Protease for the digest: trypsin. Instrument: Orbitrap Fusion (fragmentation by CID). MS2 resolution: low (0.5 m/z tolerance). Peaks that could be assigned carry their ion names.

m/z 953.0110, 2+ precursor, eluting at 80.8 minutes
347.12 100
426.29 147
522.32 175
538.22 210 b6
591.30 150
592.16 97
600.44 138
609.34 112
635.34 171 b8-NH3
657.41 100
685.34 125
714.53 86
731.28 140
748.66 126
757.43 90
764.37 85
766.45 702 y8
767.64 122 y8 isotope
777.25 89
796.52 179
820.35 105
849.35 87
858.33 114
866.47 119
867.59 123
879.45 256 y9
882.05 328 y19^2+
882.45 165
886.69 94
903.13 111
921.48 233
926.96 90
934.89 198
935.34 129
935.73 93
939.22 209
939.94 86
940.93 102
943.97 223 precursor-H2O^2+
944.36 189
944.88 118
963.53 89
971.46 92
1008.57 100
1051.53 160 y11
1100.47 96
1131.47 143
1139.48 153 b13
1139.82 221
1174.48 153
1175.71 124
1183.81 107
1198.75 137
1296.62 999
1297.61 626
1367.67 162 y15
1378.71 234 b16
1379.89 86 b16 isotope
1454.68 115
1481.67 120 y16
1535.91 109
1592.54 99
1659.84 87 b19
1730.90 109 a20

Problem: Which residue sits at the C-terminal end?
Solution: Lysine, written K.

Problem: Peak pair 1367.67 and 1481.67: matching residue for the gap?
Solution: A gap of 114.00 fits asparagine (N), residue mass 114.04.

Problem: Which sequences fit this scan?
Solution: AAPIANGGAMTALPAAPSPVK [almost certain]

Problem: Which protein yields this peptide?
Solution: ABM domain-containing protein (AB1Y20_018335, A0AB34JQH7), residues 326 to 346.

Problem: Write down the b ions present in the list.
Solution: b6, b13, b16 and b19.